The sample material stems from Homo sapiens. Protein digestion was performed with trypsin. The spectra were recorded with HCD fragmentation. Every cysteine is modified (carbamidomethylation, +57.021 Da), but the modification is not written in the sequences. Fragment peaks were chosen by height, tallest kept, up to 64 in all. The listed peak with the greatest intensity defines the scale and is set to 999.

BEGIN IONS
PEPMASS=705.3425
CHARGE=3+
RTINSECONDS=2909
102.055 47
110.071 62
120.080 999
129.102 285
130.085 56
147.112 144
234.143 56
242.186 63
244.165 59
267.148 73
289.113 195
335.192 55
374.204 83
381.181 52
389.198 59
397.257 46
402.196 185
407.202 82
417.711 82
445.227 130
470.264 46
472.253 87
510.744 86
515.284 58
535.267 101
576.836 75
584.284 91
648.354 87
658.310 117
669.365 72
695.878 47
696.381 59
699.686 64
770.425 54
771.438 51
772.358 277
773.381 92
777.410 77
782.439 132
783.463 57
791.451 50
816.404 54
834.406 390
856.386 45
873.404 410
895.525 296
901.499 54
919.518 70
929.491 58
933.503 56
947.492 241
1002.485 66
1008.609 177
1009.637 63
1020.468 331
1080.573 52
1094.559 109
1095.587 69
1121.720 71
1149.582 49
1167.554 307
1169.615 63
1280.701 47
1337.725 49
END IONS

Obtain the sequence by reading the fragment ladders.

Converting the precursor at m/z 705.3425 (3+) to neutral mass gives 2113.006 Da.

From the C-terminus, the y series, with water plus one proton (19.018) as its origin:
y1 147.112: +128.094 = K
y2 234.143: +87.031 = S
y3 335.192: +101.049 = T
y4 472.253: +137.061 = H
y6 658.310: +186.057 = a gap (could be A + D, or E + G, in either order)
y7 772.358: +114.048 = N
y8 873.404: +101.046 = T
y9 1020.468: +147.064 = F
y10 1167.554: +147.086 = F
From the last y ion to the whole peptide (MH+): 946.46 = unidentified residues

b ladder, read from the N-terminal end, beginning with a proton (1.007):
b? 407.202: +406.195 = unidentified residues
b? 535.267: +128.065 = Q
b? 648.354: +113.087 = L/I
b? 834.406: +186.052 = a gap (could be A + D, or E + G, in either order)
b? 947.492: +113.086 = L/I
b? 1094.559: +147.067 = F

Combined: <gap 406.195>QL<gap 186.052>LFFTN<gap 186.057>HTSK. These steps give only the mass of each gap. Leu and Ile weigh the same, so both are written L.

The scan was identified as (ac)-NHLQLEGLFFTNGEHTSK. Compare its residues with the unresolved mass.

406.195: (ac)-NHL, 406.196 by calculation
186.052: EG, 186.064 by calculation
186.057: GE, 186.064 by calculation
The whole peptide comes to 2113.023 Da, against 2113.006 measured.

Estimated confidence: strong, 90%
Annotated peaks: 102.055 = imm(E); 110.071 = imm(H); 120.080 = imm(F); 129.102 = y1-H2O; 130.085 = y1-NH3; 147.112 = y1; 234.143 = y2; 335.192 = y3; 389.198 = b6²⁺; 407.202 = b3; 417.711 = b7²⁺; 472.253 = y4; 510.744 = y9²⁺; 535.267 = b4; 584.284 = y10²⁺; 648.354 = b5; 658.310 = y6; 699.686 = precursor-NH3³⁺; 772.358 = y7; 816.404 = b7-H2O; 834.406 = b7; 856.386 = y8-NH3; 873.404 = y8; 929.491 = b8-H2O; 947.492 = b8; 1020.468 = y9; 1094.559 = b9; 1167.554 = y10